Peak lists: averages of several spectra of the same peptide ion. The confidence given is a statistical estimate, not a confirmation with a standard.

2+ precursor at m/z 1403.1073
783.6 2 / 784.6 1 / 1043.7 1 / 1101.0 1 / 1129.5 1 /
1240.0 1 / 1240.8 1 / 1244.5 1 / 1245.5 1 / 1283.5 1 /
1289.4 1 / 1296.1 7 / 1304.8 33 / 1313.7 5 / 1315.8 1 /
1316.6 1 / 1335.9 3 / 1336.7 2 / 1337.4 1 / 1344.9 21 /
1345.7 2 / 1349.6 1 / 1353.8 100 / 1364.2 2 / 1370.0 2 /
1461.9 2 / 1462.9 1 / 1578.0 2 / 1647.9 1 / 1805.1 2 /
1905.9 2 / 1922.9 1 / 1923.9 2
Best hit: [Dimethyl]-SDHEM[Oxidation]YDNIDAGAS[Phospho]QTYPVQAGAIK (20%); or [Dimethyl]-S[Phospho]DHEM[Oxidation]YDNIDAGASQTYPVQAGAIK (15%); or [Dimethyl]-SDHEM[Oxidation]YDNIDAGASQT[Phospho]YPVQAGAIK (15%); or [Dimethyl]-SDHEM[Oxidation]Y[Phospho]DNIDAGASQTYPVQAGAIK (5%)
Matched peaks (top candidate):
783.6 y8
784.6 y8 13C
1315.8 y13-H3PO4
1316.6 y13-H3PO4 13C
1353.8 prec-H3PO4^2

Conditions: Species of origin: Plasmodium falciparum. The data were collected using CID fragmentation. MS2 resolution: low (0.5 m/z tolerance).